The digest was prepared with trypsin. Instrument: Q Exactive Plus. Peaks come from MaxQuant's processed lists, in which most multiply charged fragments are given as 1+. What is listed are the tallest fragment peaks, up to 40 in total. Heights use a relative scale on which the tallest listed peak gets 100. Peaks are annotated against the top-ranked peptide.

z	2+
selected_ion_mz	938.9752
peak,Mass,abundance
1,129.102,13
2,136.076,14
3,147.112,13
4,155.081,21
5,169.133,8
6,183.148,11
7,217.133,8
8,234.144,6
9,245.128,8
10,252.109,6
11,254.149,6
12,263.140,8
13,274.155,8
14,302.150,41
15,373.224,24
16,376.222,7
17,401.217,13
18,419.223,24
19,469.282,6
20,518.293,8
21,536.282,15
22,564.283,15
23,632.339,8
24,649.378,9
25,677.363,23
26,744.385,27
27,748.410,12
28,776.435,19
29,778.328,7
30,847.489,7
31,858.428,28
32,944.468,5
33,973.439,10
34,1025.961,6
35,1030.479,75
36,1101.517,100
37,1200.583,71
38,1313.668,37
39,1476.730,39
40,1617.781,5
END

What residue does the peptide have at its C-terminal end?
K (lysine).

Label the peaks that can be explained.
| m/z | ion |
|---|---|
| 147.112 | y_1 +K |
| 234.144 | y_2 +S |
| 419.223 | y_4 +NA |
| 518.293 | y_5 +V |
| 744.385 | y_7 +PE |
| 858.428 | y_8 +N |
| 1030.479 | y_10 +GD |
| 1101.517 | y_11 +A |
| 1200.583 | y_12 +V |
| 1313.668 | y_13 +L |
| 1476.730 | y_14 +Y |
| 155.081 | b_2 +GP |
| 302.150 | b_3 +F |
| 401.217 | b_4 +V |
| 564.283 | b_5 +Y |
| 677.363 | b_6 +L |
| 776.435 | b_7 +V |
| 129.102 | y_1-18 |
| 274.155 | a_3 |
| 373.224 | a_4 |
| 536.282 | a_5 |
| 217.133 | int. PF-28 |
| 245.128 | int. PF |
| 263.140 | int. VY |
| 376.222 | int. VYL |
| 136.076 | Imm-Y |

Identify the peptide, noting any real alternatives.
GPFVYLVAGDNPEVNASK
Probability correct: 0.99
Runners-up: -

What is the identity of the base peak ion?
That peak, m/z 1101.517, is y_11: the last 11 residues (AGDNPEVNASK), charge 1+.

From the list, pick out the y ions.
y1, y2, y4, y5, y7, y8, y10, y11, y12, y13 and y14.

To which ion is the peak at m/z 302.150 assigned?
The ion b_3 gives the peak at m/z 302.150; it corresponds to the first 3 residues (GPF), charge 1+.

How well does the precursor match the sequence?
Since the calculated m/z is 938.9756, the error works out to -0.4 ppm.